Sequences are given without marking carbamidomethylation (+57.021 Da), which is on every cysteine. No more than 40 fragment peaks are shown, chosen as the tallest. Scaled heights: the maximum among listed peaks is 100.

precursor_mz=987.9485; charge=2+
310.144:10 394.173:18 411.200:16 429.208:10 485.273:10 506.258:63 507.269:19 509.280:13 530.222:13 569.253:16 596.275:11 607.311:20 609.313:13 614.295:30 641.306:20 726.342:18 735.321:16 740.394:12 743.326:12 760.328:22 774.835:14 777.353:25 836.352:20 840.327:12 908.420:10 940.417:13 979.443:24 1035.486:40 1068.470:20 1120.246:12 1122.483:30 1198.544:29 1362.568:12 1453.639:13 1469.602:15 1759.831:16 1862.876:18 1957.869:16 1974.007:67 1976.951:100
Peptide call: GNASVNAYYQADNTPVAGY
Estimated probability: 90%
Bond coverage: 8 of 18; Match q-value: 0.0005; Organism: Flavobacterium johnsoniae; Precursor neutral mass: 1973.882 Da; Residues the ladder does not order: G1-V5, N6-A7, A11-N13, P15-V16, A17-Y19
Fragment matches:
mz,ion
506.258,y5
1035.486,y10
614.295,b7
1122.483,b11-NH3
1198.544,y11
777.353,b8
979.443,prec-NH3^2
760.328,b8-NH3
607.311,y6
1068.470,b10
411.200,b5-H2O
1469.602,b14
940.417,b9
596.275,b7-H2O
310.144,y3
429.208,b5

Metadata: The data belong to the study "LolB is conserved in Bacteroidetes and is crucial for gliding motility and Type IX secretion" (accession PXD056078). Taxon: Flavobacterium johnsoniae. enzyme=trypsin. The experiment used timsTOF Pro as its mass spectrometer.